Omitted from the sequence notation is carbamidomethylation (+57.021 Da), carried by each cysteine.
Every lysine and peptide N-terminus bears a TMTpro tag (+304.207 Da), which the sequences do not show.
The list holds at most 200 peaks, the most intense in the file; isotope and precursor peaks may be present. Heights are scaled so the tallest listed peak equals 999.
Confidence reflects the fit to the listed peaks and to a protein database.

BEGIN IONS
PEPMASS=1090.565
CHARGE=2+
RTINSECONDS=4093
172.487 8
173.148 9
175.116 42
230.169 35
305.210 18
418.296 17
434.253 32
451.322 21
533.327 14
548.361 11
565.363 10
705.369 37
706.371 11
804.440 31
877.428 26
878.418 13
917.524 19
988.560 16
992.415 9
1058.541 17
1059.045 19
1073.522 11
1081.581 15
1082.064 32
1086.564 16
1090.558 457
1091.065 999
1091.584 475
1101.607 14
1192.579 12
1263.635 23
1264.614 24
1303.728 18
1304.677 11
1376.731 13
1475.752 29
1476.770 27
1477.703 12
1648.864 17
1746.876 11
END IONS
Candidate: EVGDVIALSDITSSGAADR
ID confidence: fairly high, 90%
Molecular formula: C85[13C]7H155N23[15N]2O35
Share of listed intensity explained: 14%
Bond coverage: 8 of 18
Protein match: Protein Aster-A (GRAMD1A, Q96CP6)
Organism: Homo sapiens
Measured neutral mass: 2179.115 Da
Fragment annotation:
175.116: y1
705.369: b4
434.253: b1
1082.064: precursor-NH3++
804.440: b5
1475.752: y15
877.428: y9
1263.635: y13
917.524: b6
1303.728: b10
988.560: b7
1081.581: precursor-H2O++
533.327: b2
1192.579: y12
706.371: b4 isotope
1746.876: y18

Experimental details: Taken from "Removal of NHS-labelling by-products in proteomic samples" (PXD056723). Species listed for the study: Homo sapiens and Bos taurus. Sample conditions: strain: Expi293; material: cell line tryptic peptides; treatment: Tris quench. The protein sample was treated with trypsin for digestion. Setup: Orbitrap Ascend, HCD.